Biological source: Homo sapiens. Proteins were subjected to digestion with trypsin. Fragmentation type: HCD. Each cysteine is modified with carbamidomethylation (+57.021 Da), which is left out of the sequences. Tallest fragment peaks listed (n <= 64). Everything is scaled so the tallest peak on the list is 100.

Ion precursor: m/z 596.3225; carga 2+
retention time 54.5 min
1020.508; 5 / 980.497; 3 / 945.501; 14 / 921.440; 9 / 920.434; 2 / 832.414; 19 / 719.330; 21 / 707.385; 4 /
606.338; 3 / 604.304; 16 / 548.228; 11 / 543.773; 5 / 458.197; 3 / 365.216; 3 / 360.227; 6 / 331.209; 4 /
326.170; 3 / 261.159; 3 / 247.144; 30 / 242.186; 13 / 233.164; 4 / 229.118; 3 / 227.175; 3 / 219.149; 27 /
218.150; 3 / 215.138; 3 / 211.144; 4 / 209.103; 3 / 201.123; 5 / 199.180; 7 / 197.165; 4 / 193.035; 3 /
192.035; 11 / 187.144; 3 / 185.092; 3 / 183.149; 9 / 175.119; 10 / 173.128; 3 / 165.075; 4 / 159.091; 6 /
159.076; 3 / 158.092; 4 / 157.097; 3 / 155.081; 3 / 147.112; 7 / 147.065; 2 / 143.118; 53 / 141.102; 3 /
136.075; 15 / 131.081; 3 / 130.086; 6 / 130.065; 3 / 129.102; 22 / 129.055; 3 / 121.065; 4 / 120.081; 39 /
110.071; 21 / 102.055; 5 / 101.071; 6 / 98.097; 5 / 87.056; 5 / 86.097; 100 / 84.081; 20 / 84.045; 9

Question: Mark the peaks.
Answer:
  175.12 y(1) +R
  331.21 y(3) +GV
  604.30 y(6) +GSE
  719.33 y(7) +D
  832.41 y(8) +L
  945.50 y(9) +L
  247.14 b(2) +VF
  360.23 b(3) +L
  158.09 y(1)-NH3
  219.15 a(2)
  129.10 internal-GV-CO
  157.10 internal-GV
  199.18 internal-LL-CO
  201.12 internal-LD-CO
  227.18 internal-LL
  229.12 internal-LD
  233.16 internal-FL-CO
  261.16 internal-FL
  84.05 immonium E-H2O
  86.10 immonium L/I
  102.06 immonium E
  120.08 immonium F

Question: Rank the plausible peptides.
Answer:
1) VFLLDGSEGVR: 99%

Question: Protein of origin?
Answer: Collagen alpha-3(VI) chain (COL6A3, P12111), residues 1031 to 1041.

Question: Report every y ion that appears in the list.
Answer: y1, y3, y6, y7, y8 and y9.

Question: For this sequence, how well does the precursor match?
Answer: The deviation from the calculated m/z of 596.3220 is +0.8 ppm.